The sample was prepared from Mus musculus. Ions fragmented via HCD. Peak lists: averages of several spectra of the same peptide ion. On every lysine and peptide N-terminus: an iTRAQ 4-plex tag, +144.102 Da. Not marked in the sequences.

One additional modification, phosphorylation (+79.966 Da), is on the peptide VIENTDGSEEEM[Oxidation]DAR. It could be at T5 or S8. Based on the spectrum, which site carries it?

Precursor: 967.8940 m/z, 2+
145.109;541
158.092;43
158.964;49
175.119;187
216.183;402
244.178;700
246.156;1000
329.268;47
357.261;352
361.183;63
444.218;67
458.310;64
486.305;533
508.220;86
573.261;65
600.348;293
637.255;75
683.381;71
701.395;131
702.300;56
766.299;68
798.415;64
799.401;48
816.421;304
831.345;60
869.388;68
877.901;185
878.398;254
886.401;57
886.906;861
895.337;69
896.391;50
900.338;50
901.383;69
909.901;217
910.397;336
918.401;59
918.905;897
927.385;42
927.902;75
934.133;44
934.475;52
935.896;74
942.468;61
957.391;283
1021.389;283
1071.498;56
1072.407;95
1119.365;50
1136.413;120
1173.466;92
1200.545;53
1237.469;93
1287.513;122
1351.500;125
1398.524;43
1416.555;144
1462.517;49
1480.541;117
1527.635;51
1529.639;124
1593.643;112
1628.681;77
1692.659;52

Supporting ion data: b5 at 701.395, b6 at 816.421 and y9 at 1119.365. Fit: S8, not T5. Answer: S8 (VIENTDGS[Phospho]EEEM[Oxidation]DAR).

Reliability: 0.99
Peak labels: cleaved tag = 145.109; y1-NH3 = 158.092; y1 = 175.119; a1 = 216.183; b1 = 244.178; y2 = 246.156; a2 = 329.268; b2 = 357.261; y3 = 361.183; y4-CH4SO = 444.218; a3 = 458.310; b3 = 486.305; y4 = 508.220; y5-CH4SO = 573.261; b4 = 600.348; y5 = 637.255; b5-H2O = 683.381; b5 = 701.395; y6-CH4SO = 702.300; y6 = 766.299; b6-H2O = 798.415; b6-NH3 = 799.401; b6 = 816.421; y7-CH4SO = 831.345; y7 = 895.337; precursor-H3PO4 2+ = 918.905; precursor-CH4SO 2+ = 935.896; b8-H3PO4 = 942.468; y9-H3PO4 = 1021.389; b9-H3PO4 = 1071.498; y9 = 1119.365; y10-H3PO4 = 1136.413; b10-H3PO4 = 1200.545; y11-H3PO4 = 1237.469; y12-H3PO4 = 1351.500; y13-H3PO4 = 1480.541; y14-H3PO4 = 1593.643